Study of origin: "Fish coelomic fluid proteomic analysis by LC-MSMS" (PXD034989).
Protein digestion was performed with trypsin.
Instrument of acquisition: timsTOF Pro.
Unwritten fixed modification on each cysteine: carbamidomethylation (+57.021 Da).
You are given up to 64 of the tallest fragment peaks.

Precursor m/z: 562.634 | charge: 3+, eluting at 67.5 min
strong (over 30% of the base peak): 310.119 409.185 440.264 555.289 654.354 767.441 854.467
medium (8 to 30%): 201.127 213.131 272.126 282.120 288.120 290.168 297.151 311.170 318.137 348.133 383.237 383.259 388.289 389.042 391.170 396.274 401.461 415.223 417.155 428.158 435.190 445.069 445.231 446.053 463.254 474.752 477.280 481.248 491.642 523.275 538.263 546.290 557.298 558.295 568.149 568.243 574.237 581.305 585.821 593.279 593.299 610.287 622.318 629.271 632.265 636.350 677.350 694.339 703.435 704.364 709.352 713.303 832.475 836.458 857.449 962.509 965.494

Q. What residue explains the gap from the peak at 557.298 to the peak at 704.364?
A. The gap comes to 147.066. The residue that fits is phenylalanine (F), residue mass 147.068.

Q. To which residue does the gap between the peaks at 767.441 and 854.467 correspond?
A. The match is serine (S): gap 87.026, residue mass 87.032.

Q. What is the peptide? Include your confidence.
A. {"VGITADFQSLVDGHVK": "firm"}

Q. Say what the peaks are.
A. [(555.29, "y5"), (767.44, "y7"), (409.19, "int. VDGH"), (854.47, "y8"), (654.35, "y6"), (440.26, "y4"), (538.26, "y5-NH3"), (965.49, "y9-NH3"), (288.12, "int. TAD"), (636.35, "y6-H2O"), (435.19, "int. TADF"), (557.30, "b6"), (272.13, "int. VDG"), (836.46, "y8-H2O"), (704.36, "b7"), (383.24, "y3")]